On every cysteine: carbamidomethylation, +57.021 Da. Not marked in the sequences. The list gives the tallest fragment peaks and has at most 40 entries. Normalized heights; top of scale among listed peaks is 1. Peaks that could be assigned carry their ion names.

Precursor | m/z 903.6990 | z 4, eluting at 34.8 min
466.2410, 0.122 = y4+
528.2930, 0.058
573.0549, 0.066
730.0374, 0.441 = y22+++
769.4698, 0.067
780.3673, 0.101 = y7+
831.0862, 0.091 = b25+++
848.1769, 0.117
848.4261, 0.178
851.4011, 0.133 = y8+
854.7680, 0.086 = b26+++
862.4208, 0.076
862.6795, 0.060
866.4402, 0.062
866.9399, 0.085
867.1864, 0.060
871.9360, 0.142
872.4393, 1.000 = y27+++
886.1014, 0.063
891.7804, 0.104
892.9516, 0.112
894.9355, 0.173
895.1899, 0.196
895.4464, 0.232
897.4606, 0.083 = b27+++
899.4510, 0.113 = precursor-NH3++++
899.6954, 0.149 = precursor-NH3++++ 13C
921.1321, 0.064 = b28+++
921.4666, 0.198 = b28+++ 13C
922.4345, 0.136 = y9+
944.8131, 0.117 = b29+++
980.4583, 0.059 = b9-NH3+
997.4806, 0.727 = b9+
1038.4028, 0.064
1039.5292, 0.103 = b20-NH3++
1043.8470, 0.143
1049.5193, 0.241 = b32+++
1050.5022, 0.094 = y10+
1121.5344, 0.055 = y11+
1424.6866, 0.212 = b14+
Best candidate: QAQRAAQQDVGGVDRRASTVPGNGAAQAANAESRGF [0.60]
Measured neutral mass: 3610.767 Da

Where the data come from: This one is from Chlamydomonas reinhardtii. Conditions of this sample: run type: fraction series; strain: UTEX 90; material: whole-cell native extract; treatment: DSSO crosslinking (0.5 mM, 1 hour); extract: size exclusion chromatography fraction of native extract; fraction: SEC fraction 15. Proteins were digested with chymotrypsin. Spectra were recorded on Orbitrap Fusion Lumos using CID fragmentation.